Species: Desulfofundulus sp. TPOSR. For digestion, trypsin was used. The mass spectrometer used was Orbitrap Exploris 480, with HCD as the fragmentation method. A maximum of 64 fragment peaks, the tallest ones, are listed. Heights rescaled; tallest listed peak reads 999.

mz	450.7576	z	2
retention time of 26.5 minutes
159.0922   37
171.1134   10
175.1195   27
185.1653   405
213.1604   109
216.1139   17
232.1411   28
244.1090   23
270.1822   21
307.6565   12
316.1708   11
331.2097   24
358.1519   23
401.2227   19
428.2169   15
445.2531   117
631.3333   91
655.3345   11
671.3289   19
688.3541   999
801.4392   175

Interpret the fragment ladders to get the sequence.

The neutral mass is 899.501 Da for the 2+ precursor at m/z 450.7576.

y series | from C-terminus | start H2O + H+ (19.018):
y1 175.1195: +156.1017 = R
y2 232.1411: +57.0216 = G
y3 331.2097: +99.0686 = V
y4 445.2531: +114.0434 = N
y5 631.3333: +186.0802 = W
y6 688.3541: +57.0208 = G
y7 801.4392: +113.0851 = L/I
MH+ - last y ion: 99.07 = V

b ladder from the N-terminus, baseline proton = 1.007:
b2 213.1604: +212.1531 = tentatively L/I + V, order unknown
b3 270.1822: +57.0218 = G

The matching peptide is VLGWNVGR; 899.498 Da is its calculated mass. These steps cannot tell L from I.

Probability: 0.99
What each peak is: 159.0922 is Imm-W; 171.1134 is int. LG; 175.1195 is y1; 185.1653 is a2; 213.1604 is b2; 216.1139 is int. GW-CO; 232.1411 is y2; 244.1090 is int. GW; 270.1822 is b3; 307.6565 is y5-NH3²⁺; 316.1708 is y5²⁺; 331.2097 is y3; 358.1519 is int. GWN; 401.2227 is y7²⁺; 445.2531 is y4; 631.3333 is y5; 671.3289 is y6-NH3; 688.3541 is y6; 801.4392 is y7